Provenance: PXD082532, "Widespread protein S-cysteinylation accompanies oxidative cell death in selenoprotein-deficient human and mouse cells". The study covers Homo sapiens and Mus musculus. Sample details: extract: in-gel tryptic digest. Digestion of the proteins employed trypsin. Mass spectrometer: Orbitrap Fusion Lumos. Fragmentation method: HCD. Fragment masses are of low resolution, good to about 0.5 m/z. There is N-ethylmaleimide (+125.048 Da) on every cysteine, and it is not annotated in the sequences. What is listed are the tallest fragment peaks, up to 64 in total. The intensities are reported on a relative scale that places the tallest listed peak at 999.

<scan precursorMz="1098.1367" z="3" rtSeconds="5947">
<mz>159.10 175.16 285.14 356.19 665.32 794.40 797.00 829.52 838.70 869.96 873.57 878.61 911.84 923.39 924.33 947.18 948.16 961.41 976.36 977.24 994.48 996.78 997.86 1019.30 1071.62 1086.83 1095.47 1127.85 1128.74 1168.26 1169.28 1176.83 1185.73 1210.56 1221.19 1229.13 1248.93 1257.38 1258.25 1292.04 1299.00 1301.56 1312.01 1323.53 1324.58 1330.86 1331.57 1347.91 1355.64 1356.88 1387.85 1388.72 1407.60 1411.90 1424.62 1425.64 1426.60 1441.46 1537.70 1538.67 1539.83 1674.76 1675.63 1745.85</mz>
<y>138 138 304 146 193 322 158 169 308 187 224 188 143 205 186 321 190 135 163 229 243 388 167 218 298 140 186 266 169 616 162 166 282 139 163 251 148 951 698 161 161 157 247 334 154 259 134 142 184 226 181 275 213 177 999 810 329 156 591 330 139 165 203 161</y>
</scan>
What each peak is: 175.16 is y1, 665.32 is y4, 794.40 is y5, 923.39 is y6, 994.48 is y7, 1095.47 is y8, 1323.53 is y10, 1424.62 is y11, 1537.70 is y12, 1674.76 is y13, 1745.85 is y14, 873.57 is y14(2+), 947.18 is y15(2+), 996.78 is y16(2+), 1127.85 is y18(2+), 1257.38 is y21(2+), 838.70 is y21(3+), 1330.86 is y22(2+), 1387.85 is y23(2+), 285.14 is b3, 1301.56 is b12, 878.61 is b16(2+), 1185.73 is b22(2+), 1407.60 is y11-NH3, 976.36 is y7-H2O or b18-H2O(2+), 1324.58 is y10 13C, 1425.64 is y11 13C, 1538.67 is y12 13C, 1675.63 is y13 13C
Proposed peptide: VGQSM[Oxidation]NM[Oxidation]GSDFDVFAHITNNTAEEYVCR (very high, 99%)
Modifications: oxidation on M5 and oxidation on M7
Molecular formula: C138H206N38O50S3
Theoretical neutral mass: 3291.3907 Da
Protein match: Protein-glutamine gamma-glutamyltransferase 2 (TGM2, P21980)